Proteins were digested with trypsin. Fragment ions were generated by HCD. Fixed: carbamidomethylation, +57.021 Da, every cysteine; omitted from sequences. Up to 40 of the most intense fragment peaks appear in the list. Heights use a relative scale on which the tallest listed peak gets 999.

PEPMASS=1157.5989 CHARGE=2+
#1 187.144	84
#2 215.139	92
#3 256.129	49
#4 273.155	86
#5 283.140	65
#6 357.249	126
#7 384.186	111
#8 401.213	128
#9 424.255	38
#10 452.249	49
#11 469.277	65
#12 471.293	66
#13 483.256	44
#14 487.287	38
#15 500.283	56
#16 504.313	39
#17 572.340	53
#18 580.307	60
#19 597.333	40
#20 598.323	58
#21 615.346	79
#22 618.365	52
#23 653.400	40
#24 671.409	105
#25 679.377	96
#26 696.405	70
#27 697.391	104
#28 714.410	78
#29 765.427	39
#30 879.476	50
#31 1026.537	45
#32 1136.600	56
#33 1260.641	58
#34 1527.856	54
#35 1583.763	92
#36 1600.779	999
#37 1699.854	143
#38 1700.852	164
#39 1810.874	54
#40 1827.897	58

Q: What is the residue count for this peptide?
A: 19 residues.

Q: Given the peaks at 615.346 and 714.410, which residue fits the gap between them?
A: Gap 99.064: valine (V), residue mass 99.068.

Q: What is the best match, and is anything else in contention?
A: [Carbamyl]-TITKQVPNESFFNFFNPLK
Assignment confidence: almost certain, 98%

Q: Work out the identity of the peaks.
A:
  357.249 y3
  471.293 y4
  618.365 y5
  765.427 y6
  879.476 y7
  1026.537 y8
  1260.641 y10
  1600.779 y13
  1699.854 y14
  1827.897 y15
  487.287 b4
  615.346 b5
  714.410 b6
  1583.763 y13-NH3
  1810.874 y15-NH3
  469.277 b4-H2O
  597.333 b5-H2O
  598.323 b5-NH3
  696.405 b6-H2O
  697.391 b6-NH3
  187.144 int(IT-CO)
  215.139 int(IT)
  1700.852 y14 iso1

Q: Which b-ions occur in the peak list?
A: b4, b5 and b6.

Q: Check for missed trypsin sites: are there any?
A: Missed after K4; count 1.

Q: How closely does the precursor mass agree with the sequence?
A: The theoretical m/z is 1157.5970, which gives an error of +1.7 ppm.